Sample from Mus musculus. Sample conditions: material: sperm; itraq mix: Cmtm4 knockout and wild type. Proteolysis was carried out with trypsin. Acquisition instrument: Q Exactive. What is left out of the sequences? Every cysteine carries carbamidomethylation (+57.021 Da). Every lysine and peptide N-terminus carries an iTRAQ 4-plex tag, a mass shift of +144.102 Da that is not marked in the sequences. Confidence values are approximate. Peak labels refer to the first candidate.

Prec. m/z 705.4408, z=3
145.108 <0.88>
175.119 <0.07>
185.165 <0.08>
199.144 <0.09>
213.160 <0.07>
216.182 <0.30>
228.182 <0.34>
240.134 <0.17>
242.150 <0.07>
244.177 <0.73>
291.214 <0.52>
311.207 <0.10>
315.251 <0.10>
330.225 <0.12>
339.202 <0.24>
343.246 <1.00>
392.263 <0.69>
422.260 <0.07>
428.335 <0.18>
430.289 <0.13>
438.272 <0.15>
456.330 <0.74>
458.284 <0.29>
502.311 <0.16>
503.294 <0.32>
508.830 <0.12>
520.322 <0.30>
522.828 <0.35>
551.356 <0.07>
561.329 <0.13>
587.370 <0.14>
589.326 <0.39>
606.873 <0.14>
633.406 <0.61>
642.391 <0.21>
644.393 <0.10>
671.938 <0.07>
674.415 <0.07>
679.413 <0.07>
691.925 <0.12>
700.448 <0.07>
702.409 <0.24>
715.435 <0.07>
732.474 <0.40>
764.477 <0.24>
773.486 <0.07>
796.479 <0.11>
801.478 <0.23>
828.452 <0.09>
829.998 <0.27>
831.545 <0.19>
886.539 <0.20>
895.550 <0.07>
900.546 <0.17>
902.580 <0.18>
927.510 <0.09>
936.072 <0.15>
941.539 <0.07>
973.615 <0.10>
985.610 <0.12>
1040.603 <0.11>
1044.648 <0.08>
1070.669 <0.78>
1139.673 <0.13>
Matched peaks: 291.214 [y1 +K], 392.263 [y2 +T], 520.322 [y3 +Q], 633.406 [y4 +L], 732.474 [y5 +V], 831.545 [y6 +V], 902.580 [y7 +A], 973.615 [y8 +A], 1070.669 [y9 +P], 671.938 [y10++ +K], 700.448 [y11++ +G], 764.477 [y13++ +GA], 829.998 [y14++ +M], 886.539 [y15++ +I], 936.072 [y16++ +V], 244.177 [b1 +V], 343.246 [b2 +V], 456.330 [b3 +I], 587.370 [b4 +M], 644.393 [b5 +G], 715.435 [b6 +A], 1044.648 [b8 +GK], 522.828 [b8++], 606.873 [b10++ +PA], 642.391 [b11++ +A], 691.925 [b12++ +V], 502.311 [y3-H2O], 503.294 [y3-NH3], 216.182 [a1], 315.251 [a2], 428.335 [a3], 185.165 [VI-CO internal], 199.144 [VV internal], 213.160 [VI internal], 240.134 [PAA internal], 242.150 [LQ internal], 330.225 [GK internal], 339.202 [PAAV internal], 438.272 [PAAVV internal], 458.284 [GAGK internal], 551.356 [PAAVVL internal], 145.108 [intact tag]
Candidate: VVIMGAGKPAAVVLQTK, near certain
PTMs: only the fixed ones
Calculated mass: 2113.3022 Da
Precursor error: -0.8 ppm
Explained intensity: 80%
Bonds covered: 16 of 16
Species: Mus musculus
Precursor neutral mass: 2113.301 Da